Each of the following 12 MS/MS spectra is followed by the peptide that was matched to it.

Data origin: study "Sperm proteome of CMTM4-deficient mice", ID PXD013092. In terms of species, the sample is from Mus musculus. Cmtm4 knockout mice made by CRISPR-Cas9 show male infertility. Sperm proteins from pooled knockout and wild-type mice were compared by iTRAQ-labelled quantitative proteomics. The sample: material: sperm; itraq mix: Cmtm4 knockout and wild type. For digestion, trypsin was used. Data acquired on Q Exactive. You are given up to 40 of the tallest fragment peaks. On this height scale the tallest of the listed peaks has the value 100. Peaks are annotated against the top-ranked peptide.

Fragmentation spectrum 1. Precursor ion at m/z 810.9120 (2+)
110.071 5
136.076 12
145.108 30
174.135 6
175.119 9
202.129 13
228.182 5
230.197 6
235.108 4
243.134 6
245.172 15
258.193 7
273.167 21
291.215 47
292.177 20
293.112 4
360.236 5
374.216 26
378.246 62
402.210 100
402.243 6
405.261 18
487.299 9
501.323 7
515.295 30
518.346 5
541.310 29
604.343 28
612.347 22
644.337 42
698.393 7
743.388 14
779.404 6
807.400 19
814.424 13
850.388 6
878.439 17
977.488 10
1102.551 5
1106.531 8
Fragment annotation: y1 +K[iTRAQ4plex] (291.215), y2 +S (378.246), y3 +Y (541.310), y4 +A (612.347), y5 +M (743.388), y6 +A (814.424), y7 +Y (977.488), y8 +E (1106.531), b1 +[iTRAQ4plex]-G (202.129), b2 +A (273.167), b3 +E (402.210), b4 +I (515.295), b5 +E (644.337), b6 +Y (807.400), b7 +A (878.439), y2-H2O (360.236), a1 (174.135), a2 (245.172), a3 (374.216), a4 (487.299), a6 (779.404), int(YA) (235.108), int(EI) (243.134), int(EY) (293.112), Imm-Y (136.076), tag ion (145.108)
Suggested sequence: [iTRAQ4plex]-GAEIEYAMAYSK[iTRAQ4plex] - firm
Mass error: -0.9 ppm; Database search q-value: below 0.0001; Protein: Myeloid-derived growth factor (Mydgf, Q9CPT4); Order taken from the database: none

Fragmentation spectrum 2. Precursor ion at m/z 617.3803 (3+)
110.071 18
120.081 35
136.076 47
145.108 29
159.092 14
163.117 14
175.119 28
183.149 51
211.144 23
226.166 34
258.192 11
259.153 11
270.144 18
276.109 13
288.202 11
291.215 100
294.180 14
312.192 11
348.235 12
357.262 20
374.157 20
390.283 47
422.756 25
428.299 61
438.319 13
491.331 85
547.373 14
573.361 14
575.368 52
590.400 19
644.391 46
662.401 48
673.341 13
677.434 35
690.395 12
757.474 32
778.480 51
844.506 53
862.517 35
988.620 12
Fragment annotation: y1 +K[iTRAQ4plex] (291.215), y2 +V (390.283), y3 +T (491.331), y4 +V (590.400), y5 +S (677.434), y6 +T (778.480), y8 +PI (988.620), b2 +[iTRAQ4plex]-VL (357.262), b3 +A (428.299), b4 +F (575.368), b5 +S (662.401), b7 +LS (862.517), b5-H2O (644.391), b6-H2O (757.474), b7-H2O (844.506), a4 (547.373), int(PI-CO) (183.149), int(PI) (211.144), int(PIT-H2O) (294.180), int(PIT) (312.192), Imm-F (120.081), tag ion (145.108)
Suggested sequence: [iTRAQ4plex]-VLAFSLSPITSVTVK[iTRAQ4plex] - firm
Mass error: +1.2 ppm; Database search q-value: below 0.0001; Protein: Transmembrane protein 62 (Tmem62, Q8BXJ9); Order taken from the database: V1-L2, L6-S7, P8-I9

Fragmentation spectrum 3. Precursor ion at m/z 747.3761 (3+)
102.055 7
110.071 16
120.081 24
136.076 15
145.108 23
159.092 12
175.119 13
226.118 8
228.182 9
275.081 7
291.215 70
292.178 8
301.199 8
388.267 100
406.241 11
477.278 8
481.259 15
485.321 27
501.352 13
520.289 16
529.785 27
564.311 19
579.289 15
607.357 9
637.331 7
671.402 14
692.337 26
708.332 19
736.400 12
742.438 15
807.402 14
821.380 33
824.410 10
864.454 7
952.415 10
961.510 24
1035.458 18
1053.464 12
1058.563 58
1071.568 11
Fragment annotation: y1 +K[iTRAQ4plex] (291.215), y2 +P (388.267), y3 +L (501.352), b1 +[iTRAQ4plex]-F (292.178), b3 +LD (520.289), b5 +GD (692.337), b6 +E (821.380), b7 +M (952.415), b8 +T (1053.464), b8-H2O (1035.458), int(C[Carbamidomethyl]N) (275.081), Imm-E (102.055), Imm-F (120.081), tag ion (145.108)
Suggested sequence: [iTRAQ4plex]-FLDGDEMTLADC[Carbamidomethyl]NLLPK[iTRAQ4plex] - firm
Mass error: -1.9 ppm; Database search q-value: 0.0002; Protein: Chloride intracellular channel protein 4 (Clic4, Q9QYB1); Order taken from the database: L2-D3, G4-D5, L9-L14

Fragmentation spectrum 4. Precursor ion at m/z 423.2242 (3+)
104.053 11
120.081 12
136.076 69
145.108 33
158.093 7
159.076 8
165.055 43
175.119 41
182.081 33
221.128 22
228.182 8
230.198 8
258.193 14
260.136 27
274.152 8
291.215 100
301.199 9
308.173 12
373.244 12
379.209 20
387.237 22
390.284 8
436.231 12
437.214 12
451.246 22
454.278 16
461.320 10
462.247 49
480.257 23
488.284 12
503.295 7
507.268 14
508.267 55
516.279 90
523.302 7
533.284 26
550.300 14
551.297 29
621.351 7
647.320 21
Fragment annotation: y1 +K[iTRAQ4plex] (291.215), y2 +C[Carbamidomethyl] (451.246), y3 +G (508.267), y4 +L (621.351), b1 +[iTRAQ4plex]-L (258.193), b2 +E (387.237), b3 +E (516.279), b4 +M (647.320), a1 (230.198), a3 (488.284), Imm-M (104.053), tag ion (145.108)
Suggested sequence: [iTRAQ4plex]-LEEMLGC[Carbamidomethyl]K[iTRAQ4plex] - firm
Mass error: -3.8 ppm; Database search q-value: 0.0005; Protein: Dihydroxyacetone phosphate acyltransferase (Gnpat, P98192); Order taken from the database: none

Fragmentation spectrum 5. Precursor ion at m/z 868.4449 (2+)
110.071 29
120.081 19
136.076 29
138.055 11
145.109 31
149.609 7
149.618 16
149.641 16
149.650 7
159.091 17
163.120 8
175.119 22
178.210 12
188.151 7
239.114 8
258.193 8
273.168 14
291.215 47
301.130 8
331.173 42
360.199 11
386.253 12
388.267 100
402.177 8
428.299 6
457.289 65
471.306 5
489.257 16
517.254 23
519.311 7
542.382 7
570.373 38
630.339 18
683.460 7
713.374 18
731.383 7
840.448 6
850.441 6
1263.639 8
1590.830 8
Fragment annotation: y1 +K[iTRAQ4plex] (291.215), y2 +P (388.267), y3 +M (519.311), b2 +[iTRAQ4plex]-AD (331.173), b3 +W (517.254), b4 +L (630.339), b5 +T (731.383), b5-H2O (713.374), b6-H2O (850.441), a1 (188.151), a3 (489.257), int(TH) (239.114), int(HY) (301.130), int(THY) (402.177), Imm-H (110.071), Imm-Y (136.076), Imm-W (159.091), tag ion (145.109)
Suggested sequence: [iTRAQ4plex]-ADWLTHYWMPK[iTRAQ4plex] - firm
Mass error: -2.5 ppm; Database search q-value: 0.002; Protein: Asparagine synthetase [glutamine-hydrolyzing] (Asns, Q61024); Order taken from the database: A1-D2, H6-W8

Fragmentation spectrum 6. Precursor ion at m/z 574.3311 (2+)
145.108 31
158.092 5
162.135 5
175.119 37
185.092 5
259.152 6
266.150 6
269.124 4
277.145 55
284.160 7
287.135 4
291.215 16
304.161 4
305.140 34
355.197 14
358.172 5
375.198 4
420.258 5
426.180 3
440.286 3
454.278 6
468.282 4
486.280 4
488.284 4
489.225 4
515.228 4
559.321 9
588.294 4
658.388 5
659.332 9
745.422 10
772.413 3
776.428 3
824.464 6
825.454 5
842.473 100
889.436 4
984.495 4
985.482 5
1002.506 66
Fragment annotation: y1 +K[iTRAQ4plex] (291.215), y2 +E (420.258), y5 +NLE (776.428), b1 +[iTRAQ4plex]-N (259.152), b3 +LN (486.280), tag ion (145.108)
Suggested sequence: [iTRAQ4plex]-NLNLEEK[iTRAQ4plex] - good
Mass error: -1.0 ppm; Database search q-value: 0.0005; Protein: Dynactin subunit 1 (Dctn1, O08788); Order taken from the database: L4-E5

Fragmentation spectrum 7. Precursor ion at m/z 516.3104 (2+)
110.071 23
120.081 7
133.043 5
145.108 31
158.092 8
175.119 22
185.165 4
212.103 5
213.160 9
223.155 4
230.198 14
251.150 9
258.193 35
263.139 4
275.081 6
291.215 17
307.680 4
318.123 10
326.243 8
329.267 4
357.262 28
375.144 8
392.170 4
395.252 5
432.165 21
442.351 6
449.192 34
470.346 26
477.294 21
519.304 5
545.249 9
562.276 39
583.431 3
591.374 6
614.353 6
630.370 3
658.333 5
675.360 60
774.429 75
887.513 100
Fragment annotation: y1 +R (175.119), y3 +GC[Carbamidomethyl] (392.170), y4 +G (449.192), y5 +I (562.276), y6 +L (675.360), y7 +V (774.429), b1 +[iTRAQ4plex]-L (258.193), b2 +V (357.262), b3 +L (470.346), b4 +I (583.431), y1-NH3 (158.092), y2-NH3 (318.123), y3-NH3 (375.144), y4-NH3 (432.165), y5-NH3 (545.249), y6-NH3 (658.333), a1 (230.198), a2 (329.267), a3 (442.351), int(VL-CO) (185.165), int(VL) (213.160), int(GGC[Carbamidomethyl]) (275.081), int(VLI) (326.243), Imm-C(cam) (133.043), tag ion (145.108)
Suggested sequence: [iTRAQ4plex]-LVLIGGC[Carbamidomethyl]R - firm
Mass error: -1.6 ppm; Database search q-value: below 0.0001; Protein: GDP-Man:Man(3)GlcNAc(2)-PP-Dol alpha-1,2-mannosyltransferase (Alg11, Q3TZM9); Order taken from the database: G6-C7

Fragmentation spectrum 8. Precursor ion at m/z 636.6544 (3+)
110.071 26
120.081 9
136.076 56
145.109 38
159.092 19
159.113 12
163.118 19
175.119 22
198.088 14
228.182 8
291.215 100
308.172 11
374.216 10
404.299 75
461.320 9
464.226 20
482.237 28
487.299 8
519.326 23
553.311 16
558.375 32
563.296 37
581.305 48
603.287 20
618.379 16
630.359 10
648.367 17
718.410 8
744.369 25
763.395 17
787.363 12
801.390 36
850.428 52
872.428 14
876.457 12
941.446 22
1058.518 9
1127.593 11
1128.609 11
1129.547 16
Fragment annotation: y1 +K[iTRAQ4plex] (291.215), y2 +L (404.299), y3 +D (519.326), y4 +E (648.367), y5 +D (763.395), y6 +S (850.428), b1 +[iTRAQ4plex]-Y (308.172), b3 +SS (482.237), b4 +V (581.305), b5 +Y (744.369), b6 +G (801.390), b7 +A (872.428), b9 +SV (1058.518), y4-H2O (630.359), b3-H2O (464.226), b4-H2O (563.296), b8-H2O (941.446), a4 (553.311), Imm-Y (136.076), tag ion (145.109)
Suggested sequence: [iTRAQ4plex]-YSSVYGASVSDEDLK[iTRAQ4plex] - firm
Mass error: +0.5 ppm; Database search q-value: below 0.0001; Protein: MICOS complex subunit Mic19 (Chchd3, Q9CRB9); Order taken from the database: S8-V9

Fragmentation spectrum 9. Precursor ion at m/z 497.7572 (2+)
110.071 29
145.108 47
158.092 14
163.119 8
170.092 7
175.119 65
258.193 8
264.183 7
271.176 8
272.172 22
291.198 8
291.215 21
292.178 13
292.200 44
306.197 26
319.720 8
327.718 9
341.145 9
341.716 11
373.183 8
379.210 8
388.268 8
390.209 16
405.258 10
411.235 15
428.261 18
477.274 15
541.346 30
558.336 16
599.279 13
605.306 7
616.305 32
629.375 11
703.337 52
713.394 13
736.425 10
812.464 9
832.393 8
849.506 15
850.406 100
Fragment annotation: y1 +R (175.119), y3 +NT (390.209), y5 +PE (616.305), y6 +S (703.337), b1 +[iTRAQ4plex]-F (292.178), b2 +S (379.210), b4 +PE (605.306), y1-NH3 (158.092), y3-NH3 (373.183), y5-NH3 (599.279), a1 (264.183), int(PEN) (341.145), tag ion (145.108)
Suggested sequence: [iTRAQ4plex]-FSPENTR - firm
Mass error: -0.3 ppm; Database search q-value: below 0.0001; Order taken from the database: P3-E4, N5-T6

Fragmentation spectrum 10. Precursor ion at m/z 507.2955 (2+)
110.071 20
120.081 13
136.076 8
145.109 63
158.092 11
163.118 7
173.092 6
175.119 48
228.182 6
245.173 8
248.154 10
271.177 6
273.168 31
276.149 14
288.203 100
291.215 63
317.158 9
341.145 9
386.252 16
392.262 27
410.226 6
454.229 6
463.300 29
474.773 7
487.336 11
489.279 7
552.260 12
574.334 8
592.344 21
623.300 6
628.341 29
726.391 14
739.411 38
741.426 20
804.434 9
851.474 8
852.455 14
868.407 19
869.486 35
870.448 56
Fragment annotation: y1 +R (175.119), y2 +L (288.203), y5 +PQD (628.341), y6 +L (741.426), b1 +[iTRAQ4plex]-Q (273.168), b2 +L (386.252), b5 +PQD (726.391), y1-NH3 (158.092), y2-NH3 (271.177), a1 (245.173), int(PQD) (341.145), int(LPQD) (454.229), tag ion (145.109)
Suggested sequence: [iTRAQ4plex]-QLPQDLR - good
Mass error: -2.2 ppm; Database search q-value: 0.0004; Protein: Enoyl-CoA hydratase domain-containing protein 3, mitochondrial (Echdc3, Q9D7J9); Order taken from the database: P3-D5

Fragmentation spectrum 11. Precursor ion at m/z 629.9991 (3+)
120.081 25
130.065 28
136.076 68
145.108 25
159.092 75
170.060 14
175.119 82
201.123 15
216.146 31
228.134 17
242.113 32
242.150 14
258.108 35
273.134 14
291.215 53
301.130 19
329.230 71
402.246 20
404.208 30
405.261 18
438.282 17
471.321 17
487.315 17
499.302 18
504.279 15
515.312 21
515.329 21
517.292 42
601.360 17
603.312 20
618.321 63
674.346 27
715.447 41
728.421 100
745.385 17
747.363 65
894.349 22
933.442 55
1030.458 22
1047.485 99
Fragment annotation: y1 +R (175.119), y4 +VTE (504.279), y5 +N (618.321), y6 +E (747.363), y7 +W (933.442), y8 +N (1047.485), b1 +[iTRAQ4plex]-A (216.146), b2 +I (329.230), b3 +W (515.312), b5 +NV (728.421), y8-NH3 (1030.458), a3 (487.315), int(VT) (201.123), int(IN) (228.134), int(WN-CO) (273.134), int(WN) (301.130), Imm-W (159.092), tag ion (145.108)
Suggested sequence: [iTRAQ4plex]-AIWNVINWENVTER - firm
Mass error: -0.3 ppm; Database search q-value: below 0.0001; Protein: Superoxide dismutase [Mn], mitochondrial (Sod2, P09671); Order taken from the database: N4-V5, V11-E13

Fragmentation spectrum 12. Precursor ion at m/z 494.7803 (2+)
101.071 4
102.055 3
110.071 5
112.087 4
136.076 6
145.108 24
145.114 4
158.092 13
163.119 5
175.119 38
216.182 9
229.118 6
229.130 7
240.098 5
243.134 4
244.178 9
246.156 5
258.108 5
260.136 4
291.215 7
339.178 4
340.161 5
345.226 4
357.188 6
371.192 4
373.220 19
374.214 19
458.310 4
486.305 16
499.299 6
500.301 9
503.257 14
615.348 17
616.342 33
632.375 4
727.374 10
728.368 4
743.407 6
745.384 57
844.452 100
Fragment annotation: y1 +R (175.119), y2 +A (246.156), y3 +Q (374.214), y4 +E (503.257), y5 +I (616.342), y6 +E (745.384), b1 +[iTRAQ4plex]-V (244.178), b2 +E (373.220), b3 +I (486.305), b4 +E (615.348), b5 +Q (743.407), y1-NH3 (158.092), y2-NH3 (229.130), y3-NH3 (357.188), y6-H2O (727.374), a1 (216.182), a2 (345.226), a3 (458.310), int(EQ-H2O) (240.098), int(EI) (243.134), int(EQ) (258.108), int(IEQ) (371.192), Imm-Q (101.071), Imm-E (102.055), Imm-R-NH3 (112.087), tag ion (145.108)
Suggested sequence: [iTRAQ4plex]-VEIEQAR - firm
Mass error: -1.1 ppm; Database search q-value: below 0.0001; Order taken from the database: none